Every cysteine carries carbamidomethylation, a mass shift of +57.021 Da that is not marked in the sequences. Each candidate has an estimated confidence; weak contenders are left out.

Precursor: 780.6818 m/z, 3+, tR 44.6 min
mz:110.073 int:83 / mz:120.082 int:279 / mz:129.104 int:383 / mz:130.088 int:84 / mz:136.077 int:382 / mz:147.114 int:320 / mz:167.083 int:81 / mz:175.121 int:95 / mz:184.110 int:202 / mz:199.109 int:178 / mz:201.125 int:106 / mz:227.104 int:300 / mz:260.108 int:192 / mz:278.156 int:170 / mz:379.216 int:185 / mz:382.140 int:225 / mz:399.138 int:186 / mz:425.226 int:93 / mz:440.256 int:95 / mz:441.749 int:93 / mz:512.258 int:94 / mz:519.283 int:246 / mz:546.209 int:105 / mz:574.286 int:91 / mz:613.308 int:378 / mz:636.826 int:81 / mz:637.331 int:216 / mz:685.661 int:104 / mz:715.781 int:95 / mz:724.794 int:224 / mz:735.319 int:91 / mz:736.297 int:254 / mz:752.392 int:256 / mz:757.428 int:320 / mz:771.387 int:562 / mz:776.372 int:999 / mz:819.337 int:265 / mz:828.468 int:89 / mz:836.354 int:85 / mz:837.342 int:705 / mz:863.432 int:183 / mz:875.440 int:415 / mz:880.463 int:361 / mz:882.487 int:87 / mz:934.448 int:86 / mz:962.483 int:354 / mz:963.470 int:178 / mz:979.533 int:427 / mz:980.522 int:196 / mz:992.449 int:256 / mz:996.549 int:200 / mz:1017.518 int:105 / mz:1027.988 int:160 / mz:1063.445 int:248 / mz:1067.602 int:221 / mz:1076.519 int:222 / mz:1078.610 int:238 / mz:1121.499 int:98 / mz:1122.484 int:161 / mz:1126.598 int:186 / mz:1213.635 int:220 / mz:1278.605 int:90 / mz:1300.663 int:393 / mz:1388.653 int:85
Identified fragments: 147.114 (y1), 278.156 (y2), 425.226 (y3), 512.258 (y4), 613.308 (y5), 776.372 (y6), 875.440 (y7), 962.483 (y8), 1076.519 (y9), 382.140 (b3), 736.297 (b6), 837.342 (b7), 1063.445 (b9), 129.104 (y1-H2O), 130.088 (y1-NH3), 819.337 (b7-H2O), 724.794 (b13-NH3^2), 199.109 (internal-TP), 227.104 (internal-PE), 110.073 (H immonium), 120.082 (F immonium), 136.077 (Y immonium)
Plausible peptides: {"N(+0.98)EHPQETPESNNSVYTSFMK": "98%"}
Modified residues: deamidation on N1 | Formula: C99H146N26O38S | Explained intensity: 47%

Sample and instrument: Source species: Homo sapiens. Acquired with HCD fragmentation.